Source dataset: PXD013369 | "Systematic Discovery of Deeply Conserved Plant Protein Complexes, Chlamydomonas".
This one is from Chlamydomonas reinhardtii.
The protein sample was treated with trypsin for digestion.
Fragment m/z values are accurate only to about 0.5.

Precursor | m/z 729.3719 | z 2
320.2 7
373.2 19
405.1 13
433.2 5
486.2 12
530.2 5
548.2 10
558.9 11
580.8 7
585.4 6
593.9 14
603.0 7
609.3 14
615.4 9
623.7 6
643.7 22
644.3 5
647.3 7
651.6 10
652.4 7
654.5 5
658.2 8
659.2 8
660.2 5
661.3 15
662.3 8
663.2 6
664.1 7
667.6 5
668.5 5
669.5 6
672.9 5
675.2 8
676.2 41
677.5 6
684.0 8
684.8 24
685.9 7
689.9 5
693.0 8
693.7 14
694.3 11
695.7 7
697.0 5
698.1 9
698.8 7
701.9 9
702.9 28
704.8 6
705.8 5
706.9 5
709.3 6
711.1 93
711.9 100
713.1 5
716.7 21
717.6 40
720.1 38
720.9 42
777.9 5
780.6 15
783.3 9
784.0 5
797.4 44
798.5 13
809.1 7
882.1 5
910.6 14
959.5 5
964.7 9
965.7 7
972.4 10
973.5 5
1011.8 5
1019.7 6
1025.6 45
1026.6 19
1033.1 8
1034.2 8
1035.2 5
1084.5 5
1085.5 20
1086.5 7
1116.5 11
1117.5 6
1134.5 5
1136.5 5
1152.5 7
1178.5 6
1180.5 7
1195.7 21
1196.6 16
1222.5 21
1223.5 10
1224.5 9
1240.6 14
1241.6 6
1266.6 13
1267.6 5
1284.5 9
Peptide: MMGIDLPDVLPEK (firm, 99%)
Matched intensity: 27% | Bond coverage: 8 of 12 | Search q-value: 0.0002 | Protein match: histone deacetylase (CHLRE_09g387393v5, A0A2K3DDU4) | Organism: Chlamydomonas reinhardtii | Neutral mass: 1456.729 Da | Stretches of unproven order: P7-D8, P11-K13
Fragment annotation: y3 373.2, y4 486.2, y5 585.4, y7 797.4, y8 910.6, y9 1025.6, y11 1195.7, b3 320.2, b4 433.2, b5 548.2, b6 661.3, b9 972.4, b10 1085.5, b5-H2O 530.2, a4 405.1, p-H2O²⁺ 720.1, b6 M+1 662.3, y7 M+1 798.5, b9 M+1 973.5, y9 M+1 1026.6, b10 M+1 1086.5, y11 M+1 1196.6